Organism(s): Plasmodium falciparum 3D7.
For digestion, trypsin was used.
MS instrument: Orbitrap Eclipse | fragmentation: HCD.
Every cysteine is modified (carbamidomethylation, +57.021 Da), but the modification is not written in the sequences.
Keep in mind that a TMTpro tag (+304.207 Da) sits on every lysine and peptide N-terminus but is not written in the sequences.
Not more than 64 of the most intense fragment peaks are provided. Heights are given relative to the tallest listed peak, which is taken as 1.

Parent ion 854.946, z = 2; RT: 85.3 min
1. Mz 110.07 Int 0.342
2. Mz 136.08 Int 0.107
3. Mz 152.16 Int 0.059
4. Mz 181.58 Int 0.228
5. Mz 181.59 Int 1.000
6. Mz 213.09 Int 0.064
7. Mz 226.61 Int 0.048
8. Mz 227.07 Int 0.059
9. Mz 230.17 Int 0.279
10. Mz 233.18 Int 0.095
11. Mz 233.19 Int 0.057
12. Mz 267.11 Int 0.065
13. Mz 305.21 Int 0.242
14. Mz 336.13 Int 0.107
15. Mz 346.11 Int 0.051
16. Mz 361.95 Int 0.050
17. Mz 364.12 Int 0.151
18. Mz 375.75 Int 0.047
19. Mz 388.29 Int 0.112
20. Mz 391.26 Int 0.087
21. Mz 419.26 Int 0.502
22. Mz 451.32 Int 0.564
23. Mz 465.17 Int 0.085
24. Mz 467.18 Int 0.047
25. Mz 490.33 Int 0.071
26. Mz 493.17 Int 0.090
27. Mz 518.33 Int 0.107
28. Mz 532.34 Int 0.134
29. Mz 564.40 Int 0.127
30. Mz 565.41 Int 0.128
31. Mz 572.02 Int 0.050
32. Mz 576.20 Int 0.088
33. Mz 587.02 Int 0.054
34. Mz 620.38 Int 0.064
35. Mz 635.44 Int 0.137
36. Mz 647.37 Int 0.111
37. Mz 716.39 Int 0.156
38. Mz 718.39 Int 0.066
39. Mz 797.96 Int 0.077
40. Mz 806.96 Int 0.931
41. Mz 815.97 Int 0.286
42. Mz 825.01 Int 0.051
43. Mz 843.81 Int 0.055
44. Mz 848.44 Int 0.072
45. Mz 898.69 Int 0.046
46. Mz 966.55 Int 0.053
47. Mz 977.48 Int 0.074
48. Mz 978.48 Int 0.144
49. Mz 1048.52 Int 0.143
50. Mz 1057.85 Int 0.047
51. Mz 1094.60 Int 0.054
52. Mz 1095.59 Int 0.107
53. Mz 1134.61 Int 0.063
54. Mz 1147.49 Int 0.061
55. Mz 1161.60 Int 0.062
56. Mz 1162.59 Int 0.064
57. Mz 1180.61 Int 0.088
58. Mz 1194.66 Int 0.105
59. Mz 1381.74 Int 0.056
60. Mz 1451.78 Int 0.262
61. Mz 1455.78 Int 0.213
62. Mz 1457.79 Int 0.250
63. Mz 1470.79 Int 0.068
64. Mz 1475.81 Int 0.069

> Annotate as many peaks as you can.
451.32 is y1, 564.40 is y2, 635.44 is y3, 419.26 is b1, 518.33 is b2, 647.37 is b3, 716.39 is b4-H3PO4, 391.26 is a1, 490.33 is a2, 305.21 is tag ion

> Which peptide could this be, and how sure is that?
NVES[+79.9663]MEALK, 0.99